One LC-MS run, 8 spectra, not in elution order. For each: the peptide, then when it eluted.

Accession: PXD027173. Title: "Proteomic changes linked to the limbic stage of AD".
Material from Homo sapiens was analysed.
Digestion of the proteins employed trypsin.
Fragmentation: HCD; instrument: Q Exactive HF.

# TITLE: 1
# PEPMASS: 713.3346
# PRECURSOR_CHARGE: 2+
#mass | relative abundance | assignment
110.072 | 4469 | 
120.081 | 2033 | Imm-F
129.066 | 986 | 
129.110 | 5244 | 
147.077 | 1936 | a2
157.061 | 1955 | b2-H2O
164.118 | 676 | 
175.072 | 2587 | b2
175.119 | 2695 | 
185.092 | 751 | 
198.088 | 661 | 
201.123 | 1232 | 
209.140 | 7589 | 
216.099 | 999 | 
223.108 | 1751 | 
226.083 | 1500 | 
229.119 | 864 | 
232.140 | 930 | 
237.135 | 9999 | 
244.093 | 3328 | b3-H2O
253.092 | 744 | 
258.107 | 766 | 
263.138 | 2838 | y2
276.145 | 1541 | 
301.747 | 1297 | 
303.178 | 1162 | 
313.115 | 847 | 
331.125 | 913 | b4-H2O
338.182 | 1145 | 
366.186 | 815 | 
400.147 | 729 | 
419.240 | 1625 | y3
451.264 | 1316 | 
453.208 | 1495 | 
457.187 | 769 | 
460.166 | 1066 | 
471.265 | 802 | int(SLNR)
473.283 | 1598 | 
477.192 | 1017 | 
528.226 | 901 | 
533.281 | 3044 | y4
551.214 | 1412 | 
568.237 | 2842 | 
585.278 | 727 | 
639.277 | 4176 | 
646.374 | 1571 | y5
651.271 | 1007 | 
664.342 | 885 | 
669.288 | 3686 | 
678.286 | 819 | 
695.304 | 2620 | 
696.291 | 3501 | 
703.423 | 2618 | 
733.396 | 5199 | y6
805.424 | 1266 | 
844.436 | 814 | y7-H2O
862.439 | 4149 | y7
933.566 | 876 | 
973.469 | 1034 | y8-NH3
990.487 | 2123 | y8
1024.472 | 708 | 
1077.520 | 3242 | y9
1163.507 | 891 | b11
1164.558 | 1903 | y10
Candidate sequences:
* SSSSSQESLNRPF: high
RT: 62.1 min

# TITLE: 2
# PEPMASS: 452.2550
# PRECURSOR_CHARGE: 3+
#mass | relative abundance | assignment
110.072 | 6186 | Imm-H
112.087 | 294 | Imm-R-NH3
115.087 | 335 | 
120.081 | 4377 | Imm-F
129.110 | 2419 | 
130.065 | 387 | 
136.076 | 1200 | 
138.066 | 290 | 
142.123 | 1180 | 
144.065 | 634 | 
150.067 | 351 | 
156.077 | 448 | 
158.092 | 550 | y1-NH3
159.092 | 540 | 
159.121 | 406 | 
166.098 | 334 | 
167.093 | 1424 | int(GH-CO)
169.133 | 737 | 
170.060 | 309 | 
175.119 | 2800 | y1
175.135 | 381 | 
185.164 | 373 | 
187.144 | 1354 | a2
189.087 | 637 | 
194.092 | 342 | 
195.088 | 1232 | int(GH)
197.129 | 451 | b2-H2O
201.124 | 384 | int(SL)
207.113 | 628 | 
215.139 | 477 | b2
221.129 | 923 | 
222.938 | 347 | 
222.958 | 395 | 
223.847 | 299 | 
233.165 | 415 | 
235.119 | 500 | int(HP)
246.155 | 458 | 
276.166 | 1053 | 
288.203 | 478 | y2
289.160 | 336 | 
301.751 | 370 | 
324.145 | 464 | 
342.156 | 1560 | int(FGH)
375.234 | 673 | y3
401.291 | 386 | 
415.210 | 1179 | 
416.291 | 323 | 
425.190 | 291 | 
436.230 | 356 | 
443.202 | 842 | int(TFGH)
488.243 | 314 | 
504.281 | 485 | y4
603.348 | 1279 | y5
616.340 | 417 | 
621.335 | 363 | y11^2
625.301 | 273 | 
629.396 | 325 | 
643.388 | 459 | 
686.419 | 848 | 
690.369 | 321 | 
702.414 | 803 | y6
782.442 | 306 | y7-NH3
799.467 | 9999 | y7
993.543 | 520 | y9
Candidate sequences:
* ITFGHPVVESLR: high
RT: 82.9 min

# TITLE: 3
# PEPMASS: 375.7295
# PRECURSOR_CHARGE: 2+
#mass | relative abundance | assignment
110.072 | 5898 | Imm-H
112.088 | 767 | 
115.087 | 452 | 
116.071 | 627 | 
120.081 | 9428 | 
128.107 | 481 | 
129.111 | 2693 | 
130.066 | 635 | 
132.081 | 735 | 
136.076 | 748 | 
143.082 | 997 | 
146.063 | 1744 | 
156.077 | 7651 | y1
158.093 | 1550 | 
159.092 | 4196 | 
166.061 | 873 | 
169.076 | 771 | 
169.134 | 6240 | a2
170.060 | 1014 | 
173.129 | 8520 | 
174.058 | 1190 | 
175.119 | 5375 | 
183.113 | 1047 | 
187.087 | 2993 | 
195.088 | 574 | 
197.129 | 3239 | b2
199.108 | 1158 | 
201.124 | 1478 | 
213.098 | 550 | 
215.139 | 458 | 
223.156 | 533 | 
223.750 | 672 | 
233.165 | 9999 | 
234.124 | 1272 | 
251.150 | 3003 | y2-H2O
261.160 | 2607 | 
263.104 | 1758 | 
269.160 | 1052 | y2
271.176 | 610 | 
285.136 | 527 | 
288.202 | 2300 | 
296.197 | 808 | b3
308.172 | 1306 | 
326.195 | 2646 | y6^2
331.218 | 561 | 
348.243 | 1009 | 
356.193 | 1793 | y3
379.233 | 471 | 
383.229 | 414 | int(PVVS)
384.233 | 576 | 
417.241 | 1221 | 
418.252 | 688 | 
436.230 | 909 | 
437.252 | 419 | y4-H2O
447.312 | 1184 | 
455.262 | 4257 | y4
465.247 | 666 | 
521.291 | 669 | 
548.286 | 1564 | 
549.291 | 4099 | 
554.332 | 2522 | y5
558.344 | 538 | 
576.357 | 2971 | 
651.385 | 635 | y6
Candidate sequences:
* VPVVSLH: high
RT: 62.4 min

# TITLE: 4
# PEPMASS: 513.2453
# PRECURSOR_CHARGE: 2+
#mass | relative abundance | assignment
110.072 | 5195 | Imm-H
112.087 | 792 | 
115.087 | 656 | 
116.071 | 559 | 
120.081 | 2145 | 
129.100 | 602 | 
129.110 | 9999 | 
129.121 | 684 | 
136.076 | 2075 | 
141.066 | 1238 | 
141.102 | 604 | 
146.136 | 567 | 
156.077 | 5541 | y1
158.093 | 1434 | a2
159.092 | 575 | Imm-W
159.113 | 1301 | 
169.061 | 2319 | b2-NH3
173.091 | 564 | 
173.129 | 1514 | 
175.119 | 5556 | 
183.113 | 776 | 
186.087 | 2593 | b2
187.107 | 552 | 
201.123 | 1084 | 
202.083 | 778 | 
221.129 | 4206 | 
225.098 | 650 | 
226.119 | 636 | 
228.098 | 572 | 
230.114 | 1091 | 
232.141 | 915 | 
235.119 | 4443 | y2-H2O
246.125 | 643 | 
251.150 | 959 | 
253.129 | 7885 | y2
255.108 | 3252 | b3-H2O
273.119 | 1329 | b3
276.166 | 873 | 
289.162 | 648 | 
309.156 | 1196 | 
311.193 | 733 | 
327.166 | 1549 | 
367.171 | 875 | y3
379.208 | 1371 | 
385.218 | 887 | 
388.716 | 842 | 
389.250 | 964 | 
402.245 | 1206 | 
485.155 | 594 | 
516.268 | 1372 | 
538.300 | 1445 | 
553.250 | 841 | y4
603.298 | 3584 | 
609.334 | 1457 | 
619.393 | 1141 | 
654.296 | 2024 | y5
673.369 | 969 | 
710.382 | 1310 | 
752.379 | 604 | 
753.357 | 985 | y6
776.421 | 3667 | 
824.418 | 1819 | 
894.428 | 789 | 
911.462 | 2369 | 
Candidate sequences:
* ANSVTWNPH: high
RT: 49.7 min

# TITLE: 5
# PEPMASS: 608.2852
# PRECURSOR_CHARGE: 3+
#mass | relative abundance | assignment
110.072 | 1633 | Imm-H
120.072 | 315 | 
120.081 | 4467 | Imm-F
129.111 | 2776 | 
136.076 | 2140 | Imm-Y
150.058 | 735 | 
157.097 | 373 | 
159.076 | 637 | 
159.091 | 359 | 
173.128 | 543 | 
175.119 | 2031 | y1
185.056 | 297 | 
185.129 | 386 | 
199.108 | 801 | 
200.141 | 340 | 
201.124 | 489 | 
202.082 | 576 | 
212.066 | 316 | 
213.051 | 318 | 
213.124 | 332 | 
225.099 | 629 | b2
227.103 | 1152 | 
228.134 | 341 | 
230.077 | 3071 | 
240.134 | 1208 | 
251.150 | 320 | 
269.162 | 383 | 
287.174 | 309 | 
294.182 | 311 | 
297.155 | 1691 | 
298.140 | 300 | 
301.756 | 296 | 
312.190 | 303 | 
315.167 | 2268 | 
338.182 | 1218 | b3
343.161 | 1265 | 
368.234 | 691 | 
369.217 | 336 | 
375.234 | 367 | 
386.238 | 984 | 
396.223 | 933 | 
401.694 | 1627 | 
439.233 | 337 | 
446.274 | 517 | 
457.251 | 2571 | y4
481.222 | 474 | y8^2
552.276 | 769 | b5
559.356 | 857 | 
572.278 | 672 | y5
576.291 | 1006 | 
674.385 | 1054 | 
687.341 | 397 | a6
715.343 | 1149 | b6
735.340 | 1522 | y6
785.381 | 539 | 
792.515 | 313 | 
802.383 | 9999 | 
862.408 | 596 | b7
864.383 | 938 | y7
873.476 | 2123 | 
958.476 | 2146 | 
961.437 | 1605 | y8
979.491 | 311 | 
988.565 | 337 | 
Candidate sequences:
* SHLVDYFPEYDGPQR: high
RT: 98.0 min

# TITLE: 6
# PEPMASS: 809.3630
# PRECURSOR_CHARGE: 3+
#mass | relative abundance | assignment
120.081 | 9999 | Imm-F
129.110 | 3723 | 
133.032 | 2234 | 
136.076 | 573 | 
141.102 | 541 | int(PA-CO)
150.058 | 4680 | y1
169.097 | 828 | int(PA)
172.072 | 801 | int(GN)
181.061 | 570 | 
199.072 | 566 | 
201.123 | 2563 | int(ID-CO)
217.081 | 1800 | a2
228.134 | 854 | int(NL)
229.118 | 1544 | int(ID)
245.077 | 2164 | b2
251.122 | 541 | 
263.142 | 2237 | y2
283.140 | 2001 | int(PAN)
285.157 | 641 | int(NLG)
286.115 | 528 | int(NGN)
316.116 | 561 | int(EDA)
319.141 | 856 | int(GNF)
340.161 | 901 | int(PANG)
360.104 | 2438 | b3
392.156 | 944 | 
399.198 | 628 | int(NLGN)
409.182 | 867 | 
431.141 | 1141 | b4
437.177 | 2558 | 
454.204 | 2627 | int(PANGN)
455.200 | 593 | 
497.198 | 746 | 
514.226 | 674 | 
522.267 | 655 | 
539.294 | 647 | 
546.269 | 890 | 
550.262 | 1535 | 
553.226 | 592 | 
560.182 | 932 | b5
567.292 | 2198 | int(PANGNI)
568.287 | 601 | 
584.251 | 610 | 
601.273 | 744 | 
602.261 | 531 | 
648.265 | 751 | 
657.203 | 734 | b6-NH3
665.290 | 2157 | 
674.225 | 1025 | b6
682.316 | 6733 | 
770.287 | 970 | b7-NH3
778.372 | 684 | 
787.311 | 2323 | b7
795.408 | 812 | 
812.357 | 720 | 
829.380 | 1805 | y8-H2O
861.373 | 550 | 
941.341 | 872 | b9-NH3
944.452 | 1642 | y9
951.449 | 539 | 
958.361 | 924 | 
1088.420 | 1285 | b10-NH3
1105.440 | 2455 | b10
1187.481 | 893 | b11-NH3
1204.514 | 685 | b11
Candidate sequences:
* DEDAENLGNFVMFPANGNIDLM: high
RT: 139.8 min

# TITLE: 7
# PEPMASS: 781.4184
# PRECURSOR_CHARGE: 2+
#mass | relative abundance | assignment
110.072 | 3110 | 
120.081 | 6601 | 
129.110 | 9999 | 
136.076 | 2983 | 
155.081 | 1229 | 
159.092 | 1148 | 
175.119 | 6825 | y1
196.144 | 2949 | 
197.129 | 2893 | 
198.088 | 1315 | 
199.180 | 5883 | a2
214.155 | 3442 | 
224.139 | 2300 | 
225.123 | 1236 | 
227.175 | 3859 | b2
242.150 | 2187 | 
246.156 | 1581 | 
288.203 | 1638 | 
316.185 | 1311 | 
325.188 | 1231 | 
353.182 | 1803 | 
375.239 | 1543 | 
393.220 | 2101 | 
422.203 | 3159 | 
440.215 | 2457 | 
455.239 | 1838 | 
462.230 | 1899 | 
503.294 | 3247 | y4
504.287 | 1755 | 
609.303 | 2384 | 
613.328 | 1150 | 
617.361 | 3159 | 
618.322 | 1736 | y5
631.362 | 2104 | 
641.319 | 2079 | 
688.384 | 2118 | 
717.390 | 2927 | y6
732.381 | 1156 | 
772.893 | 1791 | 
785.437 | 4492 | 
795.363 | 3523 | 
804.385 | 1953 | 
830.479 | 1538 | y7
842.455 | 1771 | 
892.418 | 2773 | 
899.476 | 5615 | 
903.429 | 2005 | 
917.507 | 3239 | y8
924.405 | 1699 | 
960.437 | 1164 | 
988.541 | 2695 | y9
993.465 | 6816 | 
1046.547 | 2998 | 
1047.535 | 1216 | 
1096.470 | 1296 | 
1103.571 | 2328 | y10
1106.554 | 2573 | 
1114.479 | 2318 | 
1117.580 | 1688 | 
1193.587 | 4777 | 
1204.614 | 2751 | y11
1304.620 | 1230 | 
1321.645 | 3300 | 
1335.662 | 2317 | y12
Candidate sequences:
* LIMTDASLVDLNTR: high
RT: 118.2 min

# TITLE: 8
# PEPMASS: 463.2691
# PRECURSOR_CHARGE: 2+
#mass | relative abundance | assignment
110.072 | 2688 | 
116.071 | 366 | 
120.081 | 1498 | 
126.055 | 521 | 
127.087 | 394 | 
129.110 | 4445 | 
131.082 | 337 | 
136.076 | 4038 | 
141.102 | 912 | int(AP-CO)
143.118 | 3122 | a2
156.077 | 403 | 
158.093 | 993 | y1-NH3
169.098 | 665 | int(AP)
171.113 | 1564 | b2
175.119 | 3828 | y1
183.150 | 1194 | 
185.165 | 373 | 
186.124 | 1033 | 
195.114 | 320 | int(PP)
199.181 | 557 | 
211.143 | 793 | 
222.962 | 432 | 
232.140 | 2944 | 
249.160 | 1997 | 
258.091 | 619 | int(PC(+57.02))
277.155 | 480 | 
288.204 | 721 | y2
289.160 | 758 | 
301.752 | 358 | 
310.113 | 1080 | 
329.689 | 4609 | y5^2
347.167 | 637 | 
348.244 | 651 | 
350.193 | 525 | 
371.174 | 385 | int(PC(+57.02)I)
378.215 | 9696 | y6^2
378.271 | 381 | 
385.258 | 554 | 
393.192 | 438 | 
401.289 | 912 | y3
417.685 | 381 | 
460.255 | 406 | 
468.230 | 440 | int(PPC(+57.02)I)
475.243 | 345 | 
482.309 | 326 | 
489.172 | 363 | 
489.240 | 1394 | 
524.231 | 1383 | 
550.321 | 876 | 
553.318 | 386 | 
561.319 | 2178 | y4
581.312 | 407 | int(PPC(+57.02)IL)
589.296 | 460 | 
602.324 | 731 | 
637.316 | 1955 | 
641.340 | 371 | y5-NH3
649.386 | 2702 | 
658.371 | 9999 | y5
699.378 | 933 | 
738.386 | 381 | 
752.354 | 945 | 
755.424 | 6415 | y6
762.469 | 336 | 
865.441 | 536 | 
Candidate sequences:
* VAPPC(+57.02)ILR: high
RT: 71.1 min